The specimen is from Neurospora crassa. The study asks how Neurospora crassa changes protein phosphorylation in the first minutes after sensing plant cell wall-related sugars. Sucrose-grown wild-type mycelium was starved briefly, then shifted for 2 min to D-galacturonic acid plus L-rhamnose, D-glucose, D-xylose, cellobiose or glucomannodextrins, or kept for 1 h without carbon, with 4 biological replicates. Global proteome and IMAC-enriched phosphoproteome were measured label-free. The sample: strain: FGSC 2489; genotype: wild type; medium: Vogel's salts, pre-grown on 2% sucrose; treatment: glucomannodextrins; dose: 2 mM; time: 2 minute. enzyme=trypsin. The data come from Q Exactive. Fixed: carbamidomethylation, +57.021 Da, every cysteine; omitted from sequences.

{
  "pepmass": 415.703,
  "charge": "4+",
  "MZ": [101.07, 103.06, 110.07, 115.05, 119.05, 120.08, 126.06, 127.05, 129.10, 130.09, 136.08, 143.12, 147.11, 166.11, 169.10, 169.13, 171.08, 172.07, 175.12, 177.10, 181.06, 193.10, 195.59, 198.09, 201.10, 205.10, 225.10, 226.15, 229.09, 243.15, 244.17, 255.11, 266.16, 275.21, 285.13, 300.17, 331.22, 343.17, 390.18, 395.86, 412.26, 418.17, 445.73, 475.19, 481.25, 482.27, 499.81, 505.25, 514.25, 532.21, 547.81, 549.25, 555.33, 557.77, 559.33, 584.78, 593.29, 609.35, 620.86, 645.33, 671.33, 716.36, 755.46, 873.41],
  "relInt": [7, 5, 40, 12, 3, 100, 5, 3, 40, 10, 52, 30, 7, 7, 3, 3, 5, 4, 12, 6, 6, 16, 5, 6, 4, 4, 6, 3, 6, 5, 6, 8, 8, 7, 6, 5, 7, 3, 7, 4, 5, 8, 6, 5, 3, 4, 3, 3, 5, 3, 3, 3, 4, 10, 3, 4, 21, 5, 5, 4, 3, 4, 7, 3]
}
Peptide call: FGGGGVASHSATNADRR (near certain)
Elemental formula: C67H106N26O24; Calculated mass: 1658.7873 Da; Matched intensity: 45%; Cleavages seen: 8 of 16; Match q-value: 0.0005; Protein: Splicing factor 3a subunit 2 (NCU07299, V5IMK0); Neutral mass: 1658.783 Da; Stretches of unproven order: F1-G2, G5-V6, S10-D15
Fragment ions: 110.07 immonium H, 115.05 int(GG), 120.08 immonium F, 166.11 y2++, 172.07 int(GGG), 175.12 y1, 177.10 a2, 205.10 b2, 225.10 int(SH), 229.09 int(GGGG), 331.22 y2, 343.17 y9+++, 395.86 y11+++, 445.73 y8++, 505.25 y9-H2O++, 514.25 y9++, 549.25 y10-NH3++, 557.77 y10++, 584.78 y11-NH3++, 593.29 y11++, 671.33 y13++, 873.41 y8-NH3